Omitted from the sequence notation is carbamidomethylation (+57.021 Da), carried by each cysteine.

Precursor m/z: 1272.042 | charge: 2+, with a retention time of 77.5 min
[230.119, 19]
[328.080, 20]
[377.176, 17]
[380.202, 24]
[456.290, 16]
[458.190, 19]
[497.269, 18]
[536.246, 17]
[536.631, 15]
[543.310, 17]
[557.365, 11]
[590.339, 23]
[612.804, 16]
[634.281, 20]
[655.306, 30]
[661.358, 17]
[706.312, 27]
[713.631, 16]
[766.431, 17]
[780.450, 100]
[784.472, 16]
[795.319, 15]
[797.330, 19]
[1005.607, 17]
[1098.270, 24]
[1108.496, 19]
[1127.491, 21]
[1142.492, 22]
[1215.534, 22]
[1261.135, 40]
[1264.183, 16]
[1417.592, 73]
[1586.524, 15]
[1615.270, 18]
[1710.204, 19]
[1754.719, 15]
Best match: DFYEELESISGMTEQETTDYR
Match confidence: low
Measured neutral mass: 2542.069 Da
Ions assigned: y4-H2O+ 536.246; y5+ 655.306; b6+ 797.330; b9-H2O+ 1108.496; y9+ 1142.492; y12+ 1417.592

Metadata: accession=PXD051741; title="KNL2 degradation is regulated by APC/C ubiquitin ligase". The specimen is from Arabidopsis thaliana. Experimental condition: extract: IgG bead affinity purification, in-gel tryptic digest. enzyme=trypsin. The mass spectrometer used for acquisition was maXis.